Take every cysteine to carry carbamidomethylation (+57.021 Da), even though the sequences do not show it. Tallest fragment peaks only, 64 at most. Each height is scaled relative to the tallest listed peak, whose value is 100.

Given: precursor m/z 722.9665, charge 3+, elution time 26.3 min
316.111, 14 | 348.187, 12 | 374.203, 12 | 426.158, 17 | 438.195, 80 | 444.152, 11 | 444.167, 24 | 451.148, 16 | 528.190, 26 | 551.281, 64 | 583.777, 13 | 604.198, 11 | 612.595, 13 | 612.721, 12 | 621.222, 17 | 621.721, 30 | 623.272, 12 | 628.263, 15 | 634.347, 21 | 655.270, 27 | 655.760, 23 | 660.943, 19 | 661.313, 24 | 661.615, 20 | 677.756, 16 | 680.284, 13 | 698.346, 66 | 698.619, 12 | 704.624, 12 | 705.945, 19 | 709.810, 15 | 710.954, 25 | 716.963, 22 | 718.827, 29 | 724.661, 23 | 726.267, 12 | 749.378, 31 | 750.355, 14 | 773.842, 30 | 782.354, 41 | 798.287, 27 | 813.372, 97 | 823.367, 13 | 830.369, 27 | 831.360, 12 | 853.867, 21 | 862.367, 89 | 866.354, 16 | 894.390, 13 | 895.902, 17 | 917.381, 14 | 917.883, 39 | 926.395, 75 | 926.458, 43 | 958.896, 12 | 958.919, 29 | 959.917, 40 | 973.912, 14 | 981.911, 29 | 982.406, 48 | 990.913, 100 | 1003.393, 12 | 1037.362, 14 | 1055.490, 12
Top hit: GEEQCQDHQELDFISGM[+15.9949]K
Confidence: almost certain
Modifications: oxidation on M17
Matched intensity: 67%
Bonds covered: 10 of 17
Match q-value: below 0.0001
Observed mass: 2165.878 Da
Explained peaks:
990.913,y16²⁺
813.372,y7
862.367,y14²⁺
438.195,y4
926.395,y15²⁺
698.346,y6
551.281,y5
982.406,y16-NH3²⁺
926.458,y8
782.354,y13²⁺
917.883,y15-NH3²⁺
749.378,y7-CH4SO
773.842,y13-NH3²⁺
958.919,y16-CH4SO²⁺
981.911,y16-H2O²⁺
830.369,y14-CH4SO²⁺
444.167,b4
716.963,parent-H2O³⁺
634.347,y6-CH4SO
660.943,y16³⁺
621.222,b10²⁺
426.158,b4-H2O
677.756,b11²⁺
709.810,y12-NH3²⁺
750.355,y13-CH4SO²⁺
917.381,y15-H2O²⁺
316.111,b3
894.390,y15-CH4SO²⁺
374.203,y4-CH4SO
1055.490,y9
726.267,b12-H2O²⁺
348.187,int(FIS)
604.198,b5

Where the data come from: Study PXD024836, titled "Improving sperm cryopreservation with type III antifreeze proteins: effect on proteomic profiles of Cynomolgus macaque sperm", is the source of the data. The protease used was trypsin. The mass spectrometer used for acquisition was timsTOF Pro.